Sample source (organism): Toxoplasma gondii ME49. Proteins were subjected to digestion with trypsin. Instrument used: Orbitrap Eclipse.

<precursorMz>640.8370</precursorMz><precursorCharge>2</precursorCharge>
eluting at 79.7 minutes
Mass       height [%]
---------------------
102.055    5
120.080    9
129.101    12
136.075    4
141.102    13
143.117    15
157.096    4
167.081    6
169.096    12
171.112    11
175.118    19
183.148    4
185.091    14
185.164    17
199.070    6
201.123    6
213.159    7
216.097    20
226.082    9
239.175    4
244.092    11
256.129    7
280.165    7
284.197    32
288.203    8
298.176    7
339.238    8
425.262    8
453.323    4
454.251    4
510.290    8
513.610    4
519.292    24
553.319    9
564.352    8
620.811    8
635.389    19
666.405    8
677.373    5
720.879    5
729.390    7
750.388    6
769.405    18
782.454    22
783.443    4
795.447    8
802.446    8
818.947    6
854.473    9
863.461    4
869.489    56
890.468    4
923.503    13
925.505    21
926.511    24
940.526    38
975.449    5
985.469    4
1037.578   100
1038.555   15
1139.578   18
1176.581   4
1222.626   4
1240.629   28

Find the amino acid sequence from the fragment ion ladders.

The neutral mass calculated from the precursor m/z 640.8370 and charge 2+ is 1279.659 Da.

With water plus a proton (19.018) as the starting point, the y ladder from the C-terminus reads:
y1 175.118: +156.100 = R
y2 288.203: +113.085 = L/I
y4 564.352: +276.149 = a mass that would fit L/I + Y
y5 635.389: +71.037 = A
y6 782.454: +147.065 = F
y7 869.489: +87.035 = S
y8 940.526: +71.037 = A
y9 1037.578: +97.052 = P
Remainder from the last y ion to MH+: 243.09 = a mass that would fit D + Q, or E + N, or G + W

Putting the steps together: (243.09 Da)PASFA(276.149 Da)LR. This is not a full sequence. I and L are not distinguished.

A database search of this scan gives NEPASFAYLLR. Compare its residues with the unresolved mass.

- NE: calculated 243.086, observed 243.09
- YL: calculated 276.147, observed 276.149
The peptide's calculated mass is 1279.656 Da.

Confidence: very strong
Ion assignments:
y1	175.118
y2	288.203
y4	564.352
y5	635.389
y6	782.454
y7	869.489
y8	940.526
y9	1037.578
y9²⁺	519.292
b2	244.092
y8-NH3	923.503
y9-H2O²⁺	510.290
b2-H2O	226.082
b9-H2O	975.449
a2	216.097
internal PA-CO	141.102
internal PA	169.096
internal PAS	256.129
Imm-E	102.055
Imm-F	120.080
Imm-Y	136.075
Probable second peptide in the scan: GLIVPSITTDQELQHLR, 3+, precursor 640.69. Ions: b2 171.112, b3 284.197, y3 425.262, y4 553.319, y5 666.405, y6 795.447, y9 1139.578, y10 1240.629